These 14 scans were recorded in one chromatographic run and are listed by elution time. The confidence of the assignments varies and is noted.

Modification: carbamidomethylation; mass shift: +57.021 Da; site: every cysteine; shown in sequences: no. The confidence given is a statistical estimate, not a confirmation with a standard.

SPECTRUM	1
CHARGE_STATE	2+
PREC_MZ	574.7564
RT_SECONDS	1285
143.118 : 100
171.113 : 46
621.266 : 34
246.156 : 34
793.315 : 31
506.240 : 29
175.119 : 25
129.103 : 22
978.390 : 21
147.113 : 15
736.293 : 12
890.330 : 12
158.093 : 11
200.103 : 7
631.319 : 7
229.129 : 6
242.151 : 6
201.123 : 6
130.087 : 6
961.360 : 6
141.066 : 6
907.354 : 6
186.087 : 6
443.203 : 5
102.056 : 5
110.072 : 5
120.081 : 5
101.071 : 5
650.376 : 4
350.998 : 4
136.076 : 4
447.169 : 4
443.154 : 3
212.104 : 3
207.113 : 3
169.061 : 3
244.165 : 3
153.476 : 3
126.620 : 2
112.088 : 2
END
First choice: AVANGN(+0.98)DMEAR
How sure: 99%
Competing matches: n/a
Chemical formula: C44H73N15O19S
From protein: Alcohol dehydrogenase iron-type/glycerol dehydrogenase GldA domain-containing protein (HMPREF9195_01532, A0AA87TG55)
Precursor neutral mass: 1147.498 Da
Matched peaks: 175.119 is y1, 246.156 is y2, 506.240 is y4, 621.266 is y5, 736.293 is y6, 793.315 is y7, 907.354 is y8, 978.390 is y9, 171.113 is b2, 242.151 is b3, 158.093 is y1-NH3, 229.129 is y2-NH3, 890.330 is y8-NH3, 961.360 is y9-NH3, 143.118 is a2, 186.087 is internal AN, 102.056 is imm E, 112.088 is imm R-NH3

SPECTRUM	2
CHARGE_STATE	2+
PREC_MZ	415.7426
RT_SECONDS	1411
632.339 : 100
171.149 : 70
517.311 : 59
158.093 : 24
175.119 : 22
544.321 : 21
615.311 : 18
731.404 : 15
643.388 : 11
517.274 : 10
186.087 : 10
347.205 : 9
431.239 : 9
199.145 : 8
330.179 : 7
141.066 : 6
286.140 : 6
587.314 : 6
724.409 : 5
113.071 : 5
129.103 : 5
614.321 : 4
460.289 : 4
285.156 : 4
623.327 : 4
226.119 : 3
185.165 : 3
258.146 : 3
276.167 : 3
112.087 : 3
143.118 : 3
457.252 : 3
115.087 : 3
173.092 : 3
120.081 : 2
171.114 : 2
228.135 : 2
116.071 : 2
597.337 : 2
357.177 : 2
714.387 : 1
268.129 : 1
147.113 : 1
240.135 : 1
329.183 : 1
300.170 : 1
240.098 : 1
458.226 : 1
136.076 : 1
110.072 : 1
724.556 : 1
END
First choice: NAVLNAAR as its M+2 isotope
How sure: 95%
Competing matches: n/a
Chemical formula: C34H61N13O11
From protein: Methyltransferase type 12 domain-containing protein (HMPREF9195_01600, A0AA87NQD5)
Precursor neutral mass: 829.471 Da (M+2 peak)
Matched peaks: 175.119 is y1, 431.239 is y4, 544.321 is y5, 643.388 is y6, 186.087 is b2, 285.156 is b3, 300.170 is y3-NH3, 268.129 is b3-NH3, 158.093 is a2, 112.087 is imm R-NH3

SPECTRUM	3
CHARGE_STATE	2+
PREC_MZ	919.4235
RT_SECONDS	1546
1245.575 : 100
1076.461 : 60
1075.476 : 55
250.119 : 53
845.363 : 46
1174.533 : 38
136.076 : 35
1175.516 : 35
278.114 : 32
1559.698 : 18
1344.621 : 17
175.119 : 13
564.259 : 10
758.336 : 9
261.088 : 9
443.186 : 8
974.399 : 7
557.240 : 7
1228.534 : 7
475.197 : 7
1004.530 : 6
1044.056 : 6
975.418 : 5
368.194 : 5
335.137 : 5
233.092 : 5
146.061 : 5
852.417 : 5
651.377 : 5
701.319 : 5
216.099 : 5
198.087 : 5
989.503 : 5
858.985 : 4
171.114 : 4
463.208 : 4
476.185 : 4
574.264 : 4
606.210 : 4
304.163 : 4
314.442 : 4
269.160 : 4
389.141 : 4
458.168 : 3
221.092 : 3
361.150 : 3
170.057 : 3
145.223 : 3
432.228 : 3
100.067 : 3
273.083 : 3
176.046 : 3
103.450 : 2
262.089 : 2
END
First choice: no peptide assigned
Precursor neutral mass: 1836.832 Da

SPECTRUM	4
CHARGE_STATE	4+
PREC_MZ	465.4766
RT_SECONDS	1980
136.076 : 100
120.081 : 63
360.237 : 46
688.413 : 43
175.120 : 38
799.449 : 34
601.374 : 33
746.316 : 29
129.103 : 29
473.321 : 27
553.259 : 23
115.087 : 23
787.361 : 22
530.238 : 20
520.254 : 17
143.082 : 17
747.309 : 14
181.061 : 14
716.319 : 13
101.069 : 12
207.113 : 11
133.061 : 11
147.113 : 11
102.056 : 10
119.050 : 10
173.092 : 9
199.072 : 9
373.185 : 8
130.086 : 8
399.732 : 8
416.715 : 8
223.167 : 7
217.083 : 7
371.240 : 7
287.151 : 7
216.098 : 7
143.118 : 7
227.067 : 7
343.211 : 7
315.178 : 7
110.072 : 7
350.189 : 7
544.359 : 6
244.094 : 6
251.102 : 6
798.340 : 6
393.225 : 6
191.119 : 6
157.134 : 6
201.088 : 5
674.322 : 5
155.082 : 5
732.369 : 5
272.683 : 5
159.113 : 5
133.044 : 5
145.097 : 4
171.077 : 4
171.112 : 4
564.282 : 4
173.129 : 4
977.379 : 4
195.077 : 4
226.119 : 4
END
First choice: EDFRTDYDQSGAIGKR as its M+1 isotope
How sure: 90%
Competing matches: n/a
Chemical formula: C78H120N24O29
From protein: Glycine--tRNA ligase (glyQS, A0AA87NR43)
Precursor neutral mass: 1857.877 Da (M+1 peak)
Matched peaks: 175.120 is y1, 360.237 is y3, 473.321 is y4, 544.359 is y5, 272.683 is y5²⁺, 601.374 is y6, 688.413 is y7, 343.211 is y3-NH3, 799.449 is y8-NH3, 399.732 is y8-H2O²⁺, 227.067 is b2-H2O, 530.238 is b4-H2O, 746.316 is b6-H2O, 102.056 is a1, 217.083 is a2, 143.118 is internal IG-CO, 171.112 is internal IG, 216.098 is internal QS, 244.094 is internal DQ, 373.185 is internal RTD, 520.254 is internal DFRT, 120.081 is imm F, 136.076 is imm Y

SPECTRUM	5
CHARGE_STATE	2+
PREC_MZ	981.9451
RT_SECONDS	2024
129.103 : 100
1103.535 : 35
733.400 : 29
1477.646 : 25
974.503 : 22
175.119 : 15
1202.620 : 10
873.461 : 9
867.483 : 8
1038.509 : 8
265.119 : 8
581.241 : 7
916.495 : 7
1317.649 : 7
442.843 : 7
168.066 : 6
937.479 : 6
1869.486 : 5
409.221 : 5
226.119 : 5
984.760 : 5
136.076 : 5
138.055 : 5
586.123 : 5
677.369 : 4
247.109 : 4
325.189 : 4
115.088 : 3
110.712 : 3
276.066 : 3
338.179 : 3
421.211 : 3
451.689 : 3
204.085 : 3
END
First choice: EYKCDVETGM(+15.99)PQVAYR as its M+1 isotope
How sure: 90%
Competing matches: n/a
Chemical formula: C83H128N22O29S2
Precursor neutral mass: 1961.876 Da (M+1 peak)
Matched peaks: 175.119 is y1, 338.179 is y2, 409.221 is y3, 733.400 is y6, 1038.509 is y9, 421.211 is b3, 581.241 is b4, 873.461 is y8-CH4SO, 974.503 is y9-CH4SO, 1202.620 is y11-CH4SO, 1317.649 is y12-CH4SO, 265.119 is a2, 325.189 is internal PQV, 136.076 is imm Y

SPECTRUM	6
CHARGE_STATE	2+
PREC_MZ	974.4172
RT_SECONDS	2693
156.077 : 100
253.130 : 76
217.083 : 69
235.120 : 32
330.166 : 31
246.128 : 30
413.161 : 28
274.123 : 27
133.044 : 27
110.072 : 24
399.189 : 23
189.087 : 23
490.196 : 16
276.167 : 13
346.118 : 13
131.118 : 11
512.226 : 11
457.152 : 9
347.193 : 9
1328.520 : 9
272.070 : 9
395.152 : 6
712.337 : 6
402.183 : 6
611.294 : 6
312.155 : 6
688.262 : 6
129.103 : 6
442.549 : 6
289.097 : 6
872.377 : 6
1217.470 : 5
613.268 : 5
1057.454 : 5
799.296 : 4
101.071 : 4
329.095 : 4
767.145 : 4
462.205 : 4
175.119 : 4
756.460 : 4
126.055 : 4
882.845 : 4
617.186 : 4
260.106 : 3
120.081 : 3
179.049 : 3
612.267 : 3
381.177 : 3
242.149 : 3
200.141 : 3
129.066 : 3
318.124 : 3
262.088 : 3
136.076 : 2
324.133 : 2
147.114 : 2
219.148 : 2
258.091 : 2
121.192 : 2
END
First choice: SELCIQCGQCTVVCPH
How sure: 99%
Competing matches: n/a
Chemical formula: C77H126N24O27S4
From protein: Pyruvate:ferredoxin (Flavodoxin) oxidoreductase (HMPREF9195_00206, A0AA87NRN2)
Precursor neutral mass: 1946.820 Da
Matched peaks: 156.077 is y1, 253.130 is y2, 413.161 is y3, 512.226 is y4, 611.294 is y5, 712.337 is y6, 872.377 is y7, 1057.454 is y9, 1217.470 is y10, 217.083 is b2, 330.166 is b3, 490.196 is b4, 235.120 is y2-H2O, 395.152 is y3-H2O, 1328.520 is y11-NH3, 312.155 is b3-H2O, 189.087 is a2, 462.205 is a4, 242.149 is internal IQ, 246.128 is internal LC-CO, 258.091 is internal CP, 260.106 is internal VC, 274.123 is internal LC, 289.097 is internal QC, 346.118 is internal QCG, 402.183 is internal CIQ, 101.071 is imm Q, 110.072 is imm H, 133.044 is imm C(cam)

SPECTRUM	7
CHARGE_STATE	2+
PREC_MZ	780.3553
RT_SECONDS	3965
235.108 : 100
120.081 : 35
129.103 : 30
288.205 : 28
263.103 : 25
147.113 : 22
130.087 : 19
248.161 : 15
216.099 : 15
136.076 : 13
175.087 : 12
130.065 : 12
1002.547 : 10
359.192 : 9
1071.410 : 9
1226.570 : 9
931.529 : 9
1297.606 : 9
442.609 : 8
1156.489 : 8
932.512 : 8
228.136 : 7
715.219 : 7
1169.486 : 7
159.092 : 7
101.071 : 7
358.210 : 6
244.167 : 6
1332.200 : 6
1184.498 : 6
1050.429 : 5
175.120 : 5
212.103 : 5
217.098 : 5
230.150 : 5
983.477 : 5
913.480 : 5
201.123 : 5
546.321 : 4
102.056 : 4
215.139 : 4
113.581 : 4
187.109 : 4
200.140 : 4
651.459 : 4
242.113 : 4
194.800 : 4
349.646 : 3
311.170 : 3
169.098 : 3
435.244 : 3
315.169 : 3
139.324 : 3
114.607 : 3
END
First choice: DFADEDIWGIQTK with a sodium ion in place of a proton (+21.982 Da) (unlocalised)
How sure: 90%
Competing matches: n/a
From protein: Flagellar filament outer layer protein (HMPREF9195_02104, A0AA87TE87)
Precursor neutral mass: 1558.696 Da
Matched peaks: 147.113 is y1, 248.161 is y2, 546.321 is y5, 1226.570 is y10, 1297.606 is y11, 263.103 is b2, 715.219 is b6, 1071.410 is b9, 1184.498 is b10, 129.103 is y1-H2O, 130.087 is y1-NH3, 230.150 is y2-H2O, 358.210 is y3-H2O, 359.192 is y3-NH3, 235.108 is a2, 1156.489 is a10, 101.071 is imm Q, 102.056 is imm E, 120.081 is imm F, 159.092 is imm W

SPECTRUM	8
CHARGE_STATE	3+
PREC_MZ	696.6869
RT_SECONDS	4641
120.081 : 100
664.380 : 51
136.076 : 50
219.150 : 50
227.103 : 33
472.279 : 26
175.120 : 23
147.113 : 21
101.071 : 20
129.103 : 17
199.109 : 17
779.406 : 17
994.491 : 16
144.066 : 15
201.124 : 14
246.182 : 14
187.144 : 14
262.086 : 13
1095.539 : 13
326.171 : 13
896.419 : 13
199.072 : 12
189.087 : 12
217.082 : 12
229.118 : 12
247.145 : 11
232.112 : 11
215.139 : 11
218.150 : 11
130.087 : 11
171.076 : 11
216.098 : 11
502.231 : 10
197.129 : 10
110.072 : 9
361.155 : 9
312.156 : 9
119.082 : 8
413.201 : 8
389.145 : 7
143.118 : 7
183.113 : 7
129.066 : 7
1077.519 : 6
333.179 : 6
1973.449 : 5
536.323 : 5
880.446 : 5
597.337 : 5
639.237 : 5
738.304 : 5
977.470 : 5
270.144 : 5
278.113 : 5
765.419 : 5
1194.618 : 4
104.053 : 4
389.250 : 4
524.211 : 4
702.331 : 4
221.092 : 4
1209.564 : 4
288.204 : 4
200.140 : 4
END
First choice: FVEGYGLQVTNTDGAFTIR
How sure: 75%
Competing matches: something unlisted (25%)
Precursor neutral mass: 2087.039 Da
Matched peaks: 175.120 is y1, 288.204 is y2, 389.250 is y3, 536.323 is y4, 664.380 is y6, 779.406 is y7, 880.446 is y8, 994.491 is y9, 1095.539 is y10, 1194.618 is y11, 247.145 is b2, 977.470 is y9-NH3, 1077.519 is b10-NH3, 219.150 is a2, 129.066 is internal GA, 183.113 is internal VT-H2O, 187.144 is internal TI-CO, 189.087 is internal TD-CO, 197.129 is internal TI-H2O, 199.072 is internal TD-H2O, 201.124 is internal VT, 215.139 is internal TI, 216.098 is internal TN, 217.082 is internal TD, 221.092 is internal GY, 229.118 is internal VE, 278.113 is internal GYG, 101.071 is imm Q, 120.081 is imm F, 136.076 is imm Y

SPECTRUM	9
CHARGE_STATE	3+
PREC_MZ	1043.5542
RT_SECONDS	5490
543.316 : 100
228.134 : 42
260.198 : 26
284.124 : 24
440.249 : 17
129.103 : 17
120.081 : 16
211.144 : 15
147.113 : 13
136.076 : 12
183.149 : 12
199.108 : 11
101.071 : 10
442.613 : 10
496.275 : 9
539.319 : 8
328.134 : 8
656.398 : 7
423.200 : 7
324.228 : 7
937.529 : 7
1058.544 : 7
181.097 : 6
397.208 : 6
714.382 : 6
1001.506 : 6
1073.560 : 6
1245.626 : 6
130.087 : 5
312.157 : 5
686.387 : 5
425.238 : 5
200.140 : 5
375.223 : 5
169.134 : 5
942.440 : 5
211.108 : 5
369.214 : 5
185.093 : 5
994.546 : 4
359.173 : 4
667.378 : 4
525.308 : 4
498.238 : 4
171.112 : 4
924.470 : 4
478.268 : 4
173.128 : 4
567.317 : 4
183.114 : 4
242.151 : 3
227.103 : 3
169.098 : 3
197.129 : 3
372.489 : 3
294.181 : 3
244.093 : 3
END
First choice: INMPLLGDAFPTLQVQTTQGPM(+15.99)TLPADLK as its M+2 isotope
How sure: 90%
Competing matches: n/a
Chemical formula: C139H228N34O43S2
From protein: Peroxiredoxin (HMPREF9195_00992, A0AA87NME5)
Precursor neutral mass: 3127.641 Da (M+2 peak)
Matched peaks: 147.113 is y1, 260.198 is y2, 375.223 is y3, 543.316 is y5, 656.398 is y6, 1058.544 is y10, 228.134 is b2, 359.173 is b3, 129.103 is y1-H2O, 130.087 is y1-NH3, 525.308 is y5-H2O, 211.108 is b2-NH3, 200.140 is a2, 169.098 is internal PA, 171.112 is internal LG, 181.097 is internal PT-H2O, 183.149 is internal PL-CO, 199.108 is internal PT, 211.144 is internal PL, 242.151 is internal LQ, 244.093 is internal GDA, 284.124 is internal PAD, 324.228 is internal PLL, 397.208 is internal LPAD, 440.249 is internal PTLQ, 496.275 is internal PLLGD, 539.319 is internal PTLQV, 567.317 is internal PLLGDA, 667.378 is internal PTLQVQ, 101.071 is imm Q, 120.081 is imm F

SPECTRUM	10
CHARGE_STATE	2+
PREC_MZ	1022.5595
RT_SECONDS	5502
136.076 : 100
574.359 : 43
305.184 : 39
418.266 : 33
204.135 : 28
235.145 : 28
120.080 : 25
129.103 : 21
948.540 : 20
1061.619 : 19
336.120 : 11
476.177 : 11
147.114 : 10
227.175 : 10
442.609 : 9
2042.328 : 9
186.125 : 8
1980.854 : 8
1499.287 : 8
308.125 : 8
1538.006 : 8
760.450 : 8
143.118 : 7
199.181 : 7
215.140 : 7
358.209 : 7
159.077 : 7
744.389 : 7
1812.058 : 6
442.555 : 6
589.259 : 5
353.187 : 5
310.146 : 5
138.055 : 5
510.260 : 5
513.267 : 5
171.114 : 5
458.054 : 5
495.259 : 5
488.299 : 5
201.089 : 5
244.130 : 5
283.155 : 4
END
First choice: VYN(+0.98)GYGTLILSTSVGVITGK as its M+1 isotope
How sure: 90%
Competing matches: n/a
Chemical formula: C93H151N21O30
From protein: Small ribosomal subunit protein uS8 (rpsH, A0AA87NW18)
Precursor neutral mass: 2043.104 Da (M+1 peak)
Matched peaks: 147.114 is y1, 204.135 is y2, 305.184 is y3, 418.266 is y4, 574.359 is y6, 760.450 is y8, 948.540 is y10, 1061.619 is y11, 129.103 is y1-H2O, 186.125 is y2-H2O, 235.145 is a2, 159.077 is internal GT, 199.181 is internal LI-CO, 215.140 is internal TL, 227.175 is internal LI, 244.130 is internal SVG, 336.120 is internal YN(+0.98)G, 136.076 is imm Y

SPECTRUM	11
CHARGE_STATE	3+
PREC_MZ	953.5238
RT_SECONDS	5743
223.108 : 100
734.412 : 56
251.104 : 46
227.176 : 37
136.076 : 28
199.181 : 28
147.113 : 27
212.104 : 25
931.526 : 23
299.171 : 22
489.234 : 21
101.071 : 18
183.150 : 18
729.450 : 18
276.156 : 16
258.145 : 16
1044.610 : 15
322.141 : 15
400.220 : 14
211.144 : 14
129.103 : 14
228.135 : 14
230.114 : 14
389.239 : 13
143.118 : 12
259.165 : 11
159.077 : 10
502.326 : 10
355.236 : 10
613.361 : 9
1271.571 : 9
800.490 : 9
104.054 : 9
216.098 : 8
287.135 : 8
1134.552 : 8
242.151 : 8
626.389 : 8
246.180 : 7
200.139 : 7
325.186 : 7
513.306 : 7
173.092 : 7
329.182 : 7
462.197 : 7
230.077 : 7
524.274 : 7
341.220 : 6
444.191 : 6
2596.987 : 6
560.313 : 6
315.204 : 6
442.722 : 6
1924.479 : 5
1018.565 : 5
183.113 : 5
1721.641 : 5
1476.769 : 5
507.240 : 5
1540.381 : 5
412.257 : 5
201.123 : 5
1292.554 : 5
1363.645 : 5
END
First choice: ILISQALENDLTIVTTDGNIPLYN(+0.98)VK
How sure: 85%
Competing matches: something unlisted (15%)
Chemical formula: C128H212N30O43
From protein: PIN domain-containing protein (HMPREF9195_01603, A0AA87TEM6)
Precursor neutral mass: 2857.550 Da
Matched peaks: 147.113 is y1, 246.180 is y2, 524.274 is y4, 734.412 is y6, 1018.565 is y9, 227.176 is b2, 626.389 is b6, 129.103 is y1-H2O, 507.240 is y4-NH3, 199.181 is a2, 287.135 is internal SQA, 325.186 is internal NIP, 329.182 is internal ISQ, 400.220 is internal ISQA, 489.234 is internal PLYN(+0.98), 101.071 is imm Q, 136.076 is imm Y

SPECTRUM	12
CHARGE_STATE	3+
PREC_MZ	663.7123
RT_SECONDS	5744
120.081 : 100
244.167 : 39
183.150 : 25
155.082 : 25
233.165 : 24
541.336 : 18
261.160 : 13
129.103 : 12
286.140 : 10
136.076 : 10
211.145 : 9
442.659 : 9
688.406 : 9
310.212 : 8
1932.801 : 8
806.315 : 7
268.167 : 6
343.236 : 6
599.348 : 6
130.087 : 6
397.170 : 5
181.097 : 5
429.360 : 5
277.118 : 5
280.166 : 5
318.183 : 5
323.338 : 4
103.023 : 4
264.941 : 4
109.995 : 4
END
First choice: LFEN(+0.98)GLFIGPIVFPTVPK
How sure: 85%
Competing matches: something unlisted (15%)
Chemical formula: C99H149N19O24
From protein: 8-amino-7-ketopelargonate synthase (HMPREF9195_00876, A0AA87NRD8)
Precursor neutral mass: 1988.115 Da
Matched peaks: 244.167 is y2, 343.236 is y3, 541.336 is y5, 688.406 is y6, 261.160 is b2, 129.103 is y1-H2O, 130.087 is y1-NH3, 233.165 is a2, 155.082 is internal GP, 183.150 is internal PI-CO, 211.145 is internal PI, 268.167 is internal IGP, 277.118 is internal FE, 286.140 is internal N(+0.98)GL, 310.212 is internal PIV, 318.183 is internal GLF, 120.081 is imm F

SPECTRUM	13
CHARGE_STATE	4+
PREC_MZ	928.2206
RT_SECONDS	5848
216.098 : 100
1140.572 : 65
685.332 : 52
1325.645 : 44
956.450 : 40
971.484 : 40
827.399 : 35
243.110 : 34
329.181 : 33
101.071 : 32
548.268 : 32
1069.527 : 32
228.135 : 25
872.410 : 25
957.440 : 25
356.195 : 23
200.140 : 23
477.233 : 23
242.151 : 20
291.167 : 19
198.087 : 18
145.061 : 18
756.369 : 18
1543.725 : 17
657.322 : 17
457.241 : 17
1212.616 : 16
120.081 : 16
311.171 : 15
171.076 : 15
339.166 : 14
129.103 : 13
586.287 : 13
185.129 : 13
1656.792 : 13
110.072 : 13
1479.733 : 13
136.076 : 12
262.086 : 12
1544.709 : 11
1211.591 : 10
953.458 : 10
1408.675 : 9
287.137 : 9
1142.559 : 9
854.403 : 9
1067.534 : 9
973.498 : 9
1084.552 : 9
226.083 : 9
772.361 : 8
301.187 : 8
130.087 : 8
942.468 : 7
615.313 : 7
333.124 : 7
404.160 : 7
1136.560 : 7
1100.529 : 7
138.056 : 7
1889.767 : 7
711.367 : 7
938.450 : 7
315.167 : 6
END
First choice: NSLIEASEVIRNIASQTNLLSMNAAIEAAH(+15.99)AGEAGK
How sure: 70%
Competing matches: something unlisted (30%)
Precursor neutral mass: 3708.853 Da
Matched peaks: 685.332 is y7, 756.369 is y8, 827.399 is y9, 956.450 is y10, 1069.527 is y11, 1140.572 is y12, 1211.591 is y13, 1325.645 is y14, 1543.725 is y16, 772.361 is y16²⁺, 1656.792 is y17, 942.468 is y19²⁺, 1100.529 is y22²⁺, 315.167 is b3, 129.103 is y1-H2O, 130.087 is y1-NH3, 938.450 is y10-H2O, 287.137 is internal ASQ, 311.171 is internal TNL-H2O, 329.181 is internal TNL, 333.124 is internal SMN, 404.160 is internal SMNA, 457.241 is internal QTNL, 101.071 is imm Q, 110.072 is imm H

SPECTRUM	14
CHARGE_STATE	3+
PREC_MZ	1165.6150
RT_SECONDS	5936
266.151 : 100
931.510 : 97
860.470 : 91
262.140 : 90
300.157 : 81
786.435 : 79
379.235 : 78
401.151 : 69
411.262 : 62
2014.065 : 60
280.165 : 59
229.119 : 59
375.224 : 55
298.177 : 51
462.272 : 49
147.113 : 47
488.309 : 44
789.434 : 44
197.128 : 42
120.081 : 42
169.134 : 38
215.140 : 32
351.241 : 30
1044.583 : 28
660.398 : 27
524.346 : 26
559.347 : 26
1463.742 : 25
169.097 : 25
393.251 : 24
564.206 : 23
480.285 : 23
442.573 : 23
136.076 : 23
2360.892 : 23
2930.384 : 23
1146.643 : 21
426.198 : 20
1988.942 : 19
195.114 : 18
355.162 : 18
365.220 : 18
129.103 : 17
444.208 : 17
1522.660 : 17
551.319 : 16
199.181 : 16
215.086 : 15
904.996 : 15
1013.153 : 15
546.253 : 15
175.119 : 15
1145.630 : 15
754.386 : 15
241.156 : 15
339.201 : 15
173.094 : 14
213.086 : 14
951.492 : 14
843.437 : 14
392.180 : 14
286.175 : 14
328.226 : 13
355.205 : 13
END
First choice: IN(+0.98)AMTYPVTLIFDPPAITASTETLAAETALLDK as its M+2 isotope
How sure: 90%
Competing matches: n/a
Chemical formula: C158H254N34O52S
From protein: RNA helicase (HMPREF9195_00390, A0AA87NS08)
Precursor neutral mass: 3493.823 Da (M+2 peak)
Matched peaks: 147.113 is y1, 262.140 is y2, 375.224 is y3, 488.309 is y4, 559.347 is y5, 660.398 is y6, 789.434 is y7, 860.470 is y8, 931.510 is y9, 1044.583 is y10, 1145.630 is y11, 229.119 is b2, 300.157 is b3, 129.103 is y1-H2O, 843.437 is y8-NH3, 266.151 is internal PPA, 280.165 is internal PVT-H2O, 286.175 is internal AIT, 298.177 is internal PVT, 328.226 is internal TLI, 379.235 is internal PPAI, 411.262 is internal PVTL, 480.285 is internal PPAIT, 524.346 is internal PVTLI, 551.319 is internal PPAITA, 120.081 is imm F, 136.076 is imm Y, 1146.643 is y11 M+1

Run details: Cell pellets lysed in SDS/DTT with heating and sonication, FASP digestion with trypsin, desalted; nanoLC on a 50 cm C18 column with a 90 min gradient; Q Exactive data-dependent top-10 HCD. Recorded for this sample: organism: Treponema sp. T19; material: cell pellet. The peptides come from proteins digested with trypsin. Acquisition was done on Q Exactive.